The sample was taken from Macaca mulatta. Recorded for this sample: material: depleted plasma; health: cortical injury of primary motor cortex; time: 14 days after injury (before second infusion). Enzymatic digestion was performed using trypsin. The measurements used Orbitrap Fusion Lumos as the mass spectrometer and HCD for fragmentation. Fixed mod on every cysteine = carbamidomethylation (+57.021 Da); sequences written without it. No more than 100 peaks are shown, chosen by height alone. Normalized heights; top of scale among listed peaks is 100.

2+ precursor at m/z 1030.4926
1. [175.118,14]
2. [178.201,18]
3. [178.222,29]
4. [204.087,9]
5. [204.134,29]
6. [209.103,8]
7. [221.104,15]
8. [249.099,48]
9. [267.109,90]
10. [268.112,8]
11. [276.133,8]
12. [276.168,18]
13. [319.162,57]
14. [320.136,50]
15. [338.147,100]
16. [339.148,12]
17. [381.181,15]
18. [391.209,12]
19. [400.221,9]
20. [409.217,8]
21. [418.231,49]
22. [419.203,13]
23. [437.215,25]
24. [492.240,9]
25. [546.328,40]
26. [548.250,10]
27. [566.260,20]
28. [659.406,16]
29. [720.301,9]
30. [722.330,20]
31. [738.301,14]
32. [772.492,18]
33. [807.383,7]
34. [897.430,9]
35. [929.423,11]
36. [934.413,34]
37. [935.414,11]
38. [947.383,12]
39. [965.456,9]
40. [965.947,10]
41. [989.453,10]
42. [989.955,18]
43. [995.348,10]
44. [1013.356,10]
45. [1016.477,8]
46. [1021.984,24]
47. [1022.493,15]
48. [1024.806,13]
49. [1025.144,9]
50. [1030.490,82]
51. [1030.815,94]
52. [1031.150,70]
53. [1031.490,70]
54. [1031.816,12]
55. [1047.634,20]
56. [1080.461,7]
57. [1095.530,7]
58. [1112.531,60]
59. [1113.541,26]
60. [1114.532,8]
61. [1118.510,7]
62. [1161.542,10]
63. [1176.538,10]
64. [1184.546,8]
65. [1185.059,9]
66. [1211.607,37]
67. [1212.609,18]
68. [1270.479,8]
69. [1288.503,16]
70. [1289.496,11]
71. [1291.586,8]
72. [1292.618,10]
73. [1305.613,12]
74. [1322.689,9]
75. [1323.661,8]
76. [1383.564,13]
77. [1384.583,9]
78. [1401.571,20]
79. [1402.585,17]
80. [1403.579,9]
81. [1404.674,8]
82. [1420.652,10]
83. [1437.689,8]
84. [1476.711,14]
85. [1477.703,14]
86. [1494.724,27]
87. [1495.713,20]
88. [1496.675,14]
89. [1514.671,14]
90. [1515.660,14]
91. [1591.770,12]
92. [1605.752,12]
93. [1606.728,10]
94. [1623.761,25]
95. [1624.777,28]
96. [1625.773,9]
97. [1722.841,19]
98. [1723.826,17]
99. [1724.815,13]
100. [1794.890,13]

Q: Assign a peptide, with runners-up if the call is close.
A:
#1 EHAVEGDCDFQLLKVN[+0.9840]GK (prob. 99%)

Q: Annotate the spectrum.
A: 204.134 is y2+; 209.103 is internal-HA; 249.099 is b2-H2O+; 267.109 is b2+; 268.112 is b2+ 13C; 276.133 is internal-FQ; 319.162 is y3+; 320.136 is b3-H2O+; 338.147 is b3+; 339.148 is b3+ 13C; 400.221 is y4-H2O+; 409.217 is a4+; 418.231 is y4+; 419.203 is b4-H2O+; 437.215 is b4+; 546.328 is y5+; 548.250 is b5-H2O+; 566.260 is b5+; 659.406 is y6+; 720.301 is b7-H2O+; 738.301 is b7+; 772.492 is y7+; 897.430 is y16++; 995.348 is b9-H2O+; 1013.356 is b9+; 1021.984 is precursor-NH3++; 1022.493 is precursor-NH3++ 13C; 1030.490 is precursor++; 1047.634 is y9+; 1270.479 is b11-H2O+; 1288.503 is b11+; 1289.496 is b11+ 13C; 1322.689 is y11+; 1383.564 is b12-H2O+; 1401.571 is b12+; 1402.585 is b12+ 13C; 1403.579 is b12+ 13C2; 1420.652 is y12-NH3+; 1437.689 is y12+; 1476.711 is y13-H2O+; 1477.703 is y13-H2O+ 13C; 1494.724 is y13+; 1496.675 is b13-H2O+; 1514.671 is b13+; 1605.752 is y14-H2O+; 1606.728 is y14-NH3+; 1623.761 is y14+; 1624.777 is b14-H2O+; 1625.773 is b14-H2O+ 13C; 1722.841 is y15+

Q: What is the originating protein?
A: Alpha-2-HS-glycoprotein (EGK_11811, G7MJ30), residues 107 to 124; number of other genes with the same peptide: 1.

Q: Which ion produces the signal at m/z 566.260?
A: Identity of m/z 566.260: b5+ - the first 5 residues (EHAVE), charge 1+.

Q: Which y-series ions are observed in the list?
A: y2, y3, y4, y5, y6, y7, y9, y11, y12, y13, y14, y15 and y16.

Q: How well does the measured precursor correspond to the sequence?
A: Theoretical m/z = 1030.4913, thus error = +1.3 ppm.